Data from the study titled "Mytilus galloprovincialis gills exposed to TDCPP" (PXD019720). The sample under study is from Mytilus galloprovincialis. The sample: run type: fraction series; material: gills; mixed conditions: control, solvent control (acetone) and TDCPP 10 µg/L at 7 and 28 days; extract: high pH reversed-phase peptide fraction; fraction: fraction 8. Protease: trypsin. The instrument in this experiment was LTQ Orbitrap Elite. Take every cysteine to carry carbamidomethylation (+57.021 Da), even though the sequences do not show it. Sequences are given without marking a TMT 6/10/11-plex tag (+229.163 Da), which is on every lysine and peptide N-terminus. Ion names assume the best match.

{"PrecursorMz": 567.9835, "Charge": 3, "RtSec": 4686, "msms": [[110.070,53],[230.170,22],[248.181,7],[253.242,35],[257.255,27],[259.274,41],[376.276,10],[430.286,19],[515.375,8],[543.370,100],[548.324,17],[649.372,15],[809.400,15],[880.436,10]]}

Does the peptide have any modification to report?
Modifications to report: none.

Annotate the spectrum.
110.070 is imm. H | 230.170 is cleaved tag | 376.276 is y1 | 430.286 is b2 | 515.375 is a3 | 543.370 is b3 | 548.324 is y3 | 649.372 is y4 | 809.400 is y5 | 880.436 is y6

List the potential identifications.
SLLHAAACTGDK
Conf.: 0.99
Other possibilities: nothing close

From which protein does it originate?
Novel STAND NTPase 3 domain-containing protein (MGAL_10B011578, A0A8B6DXU5), residues 770 to 781.

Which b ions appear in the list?
b2 and b3.

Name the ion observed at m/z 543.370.
The ion b3 gives the peak at m/z 543.370; it corresponds to the first 3 residues (SLL), charge 1+.